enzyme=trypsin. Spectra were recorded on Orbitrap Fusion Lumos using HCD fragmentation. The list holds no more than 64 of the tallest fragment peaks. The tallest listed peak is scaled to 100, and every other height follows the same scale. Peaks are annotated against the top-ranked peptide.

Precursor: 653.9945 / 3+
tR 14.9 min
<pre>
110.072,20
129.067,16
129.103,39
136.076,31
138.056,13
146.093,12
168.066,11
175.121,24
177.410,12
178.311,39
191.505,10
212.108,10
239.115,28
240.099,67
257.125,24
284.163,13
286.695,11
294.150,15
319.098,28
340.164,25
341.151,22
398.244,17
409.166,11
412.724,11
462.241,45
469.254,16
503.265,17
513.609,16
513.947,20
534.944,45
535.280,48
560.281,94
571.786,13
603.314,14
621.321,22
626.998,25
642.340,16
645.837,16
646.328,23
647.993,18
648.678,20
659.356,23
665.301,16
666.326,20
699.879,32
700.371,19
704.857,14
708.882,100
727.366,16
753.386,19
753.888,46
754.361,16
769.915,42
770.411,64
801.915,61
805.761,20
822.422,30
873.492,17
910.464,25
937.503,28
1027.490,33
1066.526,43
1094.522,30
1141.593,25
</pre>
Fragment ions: 240.099: b(2)-NH3, 770.411: y(14)-CH4SO^2+ 13C, 801.915: y(14)^2+, 535.280: y(14)^3+ 13C, 462.241: y(4), 534.944: y(14)^3+, 769.915: y(14)-CH4SO^2+, 129.103: y(1)-H2O, 937.503: y(8), 239.115: b(2)-H2O, 340.164: b(3)-H2O, 257.125: b(2), 341.151: b(3)-NH3, 666.326: internal-PPSQQQ, 110.072: imm. H, 753.386: y(13)^2+, 647.993: precursor-H2O^3+, 398.244: y(4)-CH4SO, 727.366: y(6), 469.254: y(8)^2+, 294.150: y(2), 704.857: y(12)^2+
Interpretation: QQTPPSQQQPLHQPAM(ox)K
Estimated confidence: 99%
Modified residues: oxidation on M16
Theoretical neutral mass: 1958.9632 Da
Explained intensity: 40%
Backbone bonds with an ion: 8 of 16
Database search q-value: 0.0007
Order taken from the database: S6-Q9, P10-L11, H12-Q13, P14-A15, M16-K17